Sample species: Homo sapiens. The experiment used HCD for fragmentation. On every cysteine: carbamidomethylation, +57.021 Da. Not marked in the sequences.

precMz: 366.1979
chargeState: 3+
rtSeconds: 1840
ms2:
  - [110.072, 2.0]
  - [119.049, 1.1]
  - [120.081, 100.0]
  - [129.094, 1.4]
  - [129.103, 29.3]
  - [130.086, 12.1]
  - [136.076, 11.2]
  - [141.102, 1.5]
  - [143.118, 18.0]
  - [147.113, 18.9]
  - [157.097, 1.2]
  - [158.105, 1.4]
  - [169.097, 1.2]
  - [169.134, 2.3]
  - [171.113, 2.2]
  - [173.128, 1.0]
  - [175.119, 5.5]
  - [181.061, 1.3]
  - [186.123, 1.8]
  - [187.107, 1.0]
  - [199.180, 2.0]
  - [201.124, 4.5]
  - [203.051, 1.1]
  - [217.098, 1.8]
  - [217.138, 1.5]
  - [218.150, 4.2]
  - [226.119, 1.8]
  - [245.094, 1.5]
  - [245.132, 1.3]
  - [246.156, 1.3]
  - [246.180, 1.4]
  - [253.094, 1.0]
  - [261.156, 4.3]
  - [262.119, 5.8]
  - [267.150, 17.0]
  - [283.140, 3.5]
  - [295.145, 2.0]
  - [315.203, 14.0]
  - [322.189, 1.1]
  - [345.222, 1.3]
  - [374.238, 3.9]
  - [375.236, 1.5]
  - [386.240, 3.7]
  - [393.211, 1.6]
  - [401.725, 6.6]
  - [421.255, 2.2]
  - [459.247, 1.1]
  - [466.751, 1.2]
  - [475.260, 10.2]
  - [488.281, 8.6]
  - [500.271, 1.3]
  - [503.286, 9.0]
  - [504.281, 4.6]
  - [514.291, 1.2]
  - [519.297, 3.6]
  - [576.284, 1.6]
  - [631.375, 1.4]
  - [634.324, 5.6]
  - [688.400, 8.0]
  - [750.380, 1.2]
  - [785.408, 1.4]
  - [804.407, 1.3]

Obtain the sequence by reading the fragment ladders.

The precursor m/z of 366.1979 at charge 3+ translates to a neutral mass of 1095.572 Da.

y ladder, starting at 19.018 for water plus a proton, read from the C-terminus:
y1 147.113: +128.095 = K
y2 261.156: +114.043 = N
y3 374.238: +113.082 = L/I
y4 503.286: +129.048 = E
y5 631.375: +128.089 = K
y6 688.400: +57.025 = G
The gap from the last y ion to the whole peptide (MH+) is 408.18, which corresponds to a stretch that the mass alone does not identify

Result: [408.18 Da]GKELNK, incomplete where a mass is shown. I and L are not distinguished.

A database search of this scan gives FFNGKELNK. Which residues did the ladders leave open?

408.18: FFN, 408.180 by calculation
The whole peptide comes to 1095.571 Da, against 1095.572 measured.

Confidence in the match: 0.99
What each peak is:
147.113 y1
261.156 y2
374.238 y3
503.286 y4
631.375 y5
688.400 y6
401.725 y7^2
475.260 y8^2
295.145 b2
129.103 y1-H2O
130.086 y1-NH3
785.408 y7-NH3
393.211 y7-NH3^2
466.751 y8-NH3^2
267.150 a2
186.123 internal GK
262.119 internal FN
120.081 F immonium